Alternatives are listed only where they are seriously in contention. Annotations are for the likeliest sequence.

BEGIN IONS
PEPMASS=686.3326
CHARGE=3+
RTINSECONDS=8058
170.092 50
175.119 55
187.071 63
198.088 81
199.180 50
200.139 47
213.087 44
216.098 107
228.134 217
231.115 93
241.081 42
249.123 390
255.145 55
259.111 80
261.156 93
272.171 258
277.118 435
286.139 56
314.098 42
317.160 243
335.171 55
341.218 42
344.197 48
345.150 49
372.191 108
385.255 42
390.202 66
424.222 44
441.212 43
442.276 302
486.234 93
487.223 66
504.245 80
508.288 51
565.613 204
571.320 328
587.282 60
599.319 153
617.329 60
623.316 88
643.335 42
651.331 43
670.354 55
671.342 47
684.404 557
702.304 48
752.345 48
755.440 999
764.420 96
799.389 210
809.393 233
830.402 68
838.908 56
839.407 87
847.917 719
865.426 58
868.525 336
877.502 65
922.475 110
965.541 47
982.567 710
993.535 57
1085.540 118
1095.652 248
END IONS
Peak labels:
y2 261.156
y3 424.222
y4 587.282
y5 702.304
y6 830.402
y13++ 799.389
y14++ 847.917
b3 216.098
y14-H2O++ 838.908
y14-NH3++ 839.407
b3-H2O 198.088
Peptide: GGTFPPDLEEAIKDYYNK
Confidence: very likely
Modified residues: none
Theoretical neutral mass: 2055.9789 Da
Precursor mass error: -1.4 ppm
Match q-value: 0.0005
Protein match: Phosphoenolpyruvate synthase (ppsA, O67899)
Protein positions: 97-114
Order not fixed by the main ion series: G1-T3, P6-I12, N17-K18
Likely also present: EFINLALEGLPR, 2+, precursor 686.39. Ions: y1 175.119, y2 272.171, b2 277.118, y3 385.255, b3 390.202, y4 442.276, b4 504.245, y5 571.320, b5 617.329, y6 684.404, y7 755.440, y8 868.525, y9 982.567, y10 1095.652

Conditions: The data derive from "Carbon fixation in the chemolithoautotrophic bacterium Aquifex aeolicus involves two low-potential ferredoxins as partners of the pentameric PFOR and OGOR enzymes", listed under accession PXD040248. Organism(s): Aquifex aeolicus. Conditions of this sample: strain: VF5; material: cells; medium: SME mineral medium with thiosulfate under H2/CO2; time: late exponential phase; extract: total protein extract (5% SDS), S-Trap digestion. Peptides were produced with trypsin as the protease. Spectra were acquired by HCD fragmentation; the instrument was Q Exactive.